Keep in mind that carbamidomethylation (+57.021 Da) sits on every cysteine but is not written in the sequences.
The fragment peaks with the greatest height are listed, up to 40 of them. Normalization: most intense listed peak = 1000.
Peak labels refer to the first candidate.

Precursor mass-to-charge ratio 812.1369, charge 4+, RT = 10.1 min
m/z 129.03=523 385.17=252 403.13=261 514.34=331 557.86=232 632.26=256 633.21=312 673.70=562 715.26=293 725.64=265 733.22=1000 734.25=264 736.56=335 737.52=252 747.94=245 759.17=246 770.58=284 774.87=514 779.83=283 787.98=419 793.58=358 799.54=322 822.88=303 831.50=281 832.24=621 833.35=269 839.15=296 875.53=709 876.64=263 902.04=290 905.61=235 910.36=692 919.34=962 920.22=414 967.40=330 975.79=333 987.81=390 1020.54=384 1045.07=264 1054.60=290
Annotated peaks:
y3: 403.13
y5: 632.26
y6: 733.22
y7: 832.24
y8: 919.34
y9: 1020.54
b11(2+): 557.86
b13(2+): 673.70
b15(2+): 774.87
b17(2+): 875.53
b19(2+): 975.79
y1-18: 129.03
y3-18: 385.17
b16-18(2+): 822.88
y6-18 or b14-18(2+): 715.26
y6 13C: 734.25
y7 13C: 833.35
y8 13C: 920.22
Sequences that fit:
#1 KVSNTASTTSHMTTTNSSNSSTTSVTTQQQK: high
Mods: none
Calculated monoisotopic mass: 3244.5114 Da
Error: +2.2 ppm
Observed mass: 3244.518 Da
Residues the ladder does not order: K1-H11, M12-T13, N16-S17, S18-N19, S20-T22, T27-Q28, Q29-K31

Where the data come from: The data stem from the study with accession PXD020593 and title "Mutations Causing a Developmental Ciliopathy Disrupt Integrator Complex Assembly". Species listed for the study: Drosophila melanogaster and Homo sapiens. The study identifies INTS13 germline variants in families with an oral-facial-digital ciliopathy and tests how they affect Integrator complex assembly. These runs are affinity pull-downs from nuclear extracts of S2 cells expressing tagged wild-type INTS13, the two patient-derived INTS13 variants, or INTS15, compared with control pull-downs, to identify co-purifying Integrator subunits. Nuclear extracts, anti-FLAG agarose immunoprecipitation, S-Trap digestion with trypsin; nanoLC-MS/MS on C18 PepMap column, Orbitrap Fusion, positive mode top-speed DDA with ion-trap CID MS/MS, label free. Sample details: strain: S2. Enzyme: trypsin. Measured on Orbitrap Fusion. Low-resolution MS/MS; allow 0.5 m/z on fragment masses.